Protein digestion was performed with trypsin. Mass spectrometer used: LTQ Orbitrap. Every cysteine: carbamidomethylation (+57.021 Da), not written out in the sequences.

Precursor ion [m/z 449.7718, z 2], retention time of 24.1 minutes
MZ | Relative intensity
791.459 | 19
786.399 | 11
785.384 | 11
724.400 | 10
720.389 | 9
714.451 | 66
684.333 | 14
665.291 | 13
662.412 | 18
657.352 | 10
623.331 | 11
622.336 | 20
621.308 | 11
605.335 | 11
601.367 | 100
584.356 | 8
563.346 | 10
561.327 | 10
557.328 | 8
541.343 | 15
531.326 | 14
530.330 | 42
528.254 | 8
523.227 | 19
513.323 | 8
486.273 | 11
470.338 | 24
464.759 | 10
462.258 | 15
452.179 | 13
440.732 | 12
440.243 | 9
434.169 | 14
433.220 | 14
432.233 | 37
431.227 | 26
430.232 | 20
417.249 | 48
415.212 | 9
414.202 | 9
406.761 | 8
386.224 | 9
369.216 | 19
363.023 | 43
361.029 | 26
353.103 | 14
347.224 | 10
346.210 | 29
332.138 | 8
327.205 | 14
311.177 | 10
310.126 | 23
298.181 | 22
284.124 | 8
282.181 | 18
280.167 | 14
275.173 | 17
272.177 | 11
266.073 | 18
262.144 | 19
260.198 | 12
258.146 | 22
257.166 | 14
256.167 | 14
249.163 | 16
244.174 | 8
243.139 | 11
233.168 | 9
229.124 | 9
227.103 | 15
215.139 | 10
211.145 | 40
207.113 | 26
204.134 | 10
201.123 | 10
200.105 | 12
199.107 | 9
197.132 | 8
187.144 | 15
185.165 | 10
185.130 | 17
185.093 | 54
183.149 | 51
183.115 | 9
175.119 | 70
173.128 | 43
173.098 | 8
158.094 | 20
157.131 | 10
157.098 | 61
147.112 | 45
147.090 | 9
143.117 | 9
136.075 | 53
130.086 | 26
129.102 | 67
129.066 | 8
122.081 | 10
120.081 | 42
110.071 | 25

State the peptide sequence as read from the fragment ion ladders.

With m/z 449.7718 and charge 2+, the precursor has a neutral mass of 897.529 Da.

Take water plus a proton (19.018) as the start and read the y series from the C-terminus:
y1 147.112: +128.094 = K
y2 275.173: +128.061 = Q
y3 346.210: +71.037 = A
y4 417.249: +71.039 = A
y5 530.330: +113.081 = L/I
y6 601.367: +71.037 = A
y7 714.451: +113.084 = L/I
From the final y ion to the full peptide (MH+): 184.09 = a gap that fits P + S (order open)

b ladder from the N-terminus, baseline proton = 1.007:
b2 185.093: +184.086 = a gap that fits P + S (order open)
b3 298.181: +113.088 = L/I
b4 369.216: +71.035 = A

These steps get as far as {184.086}LALAAQK, leaving the gaps open. Mass does not tell L from I, so L stands for either.

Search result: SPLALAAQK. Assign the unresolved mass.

184.086 Da is SP, whose residues add up to 184.085.
Whole peptide: calculated 897.528 Da, measured 897.529.

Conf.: 0.99
Identified fragments:
  601.367 y6
  129.102 y1-H2O
  714.451 y7
  157.098 a2
  185.093 b2
  417.249 y4
  147.112 y1
  530.330 y5
  346.210 y3
  130.086 y1-NH3
  258.146 y2-NH3
  298.181 b3
  369.216 b4
  282.181 PLA internal
  275.173 y2
  327.205 ALAA internal
  256.167 ALA internal
  280.167 b3-H2O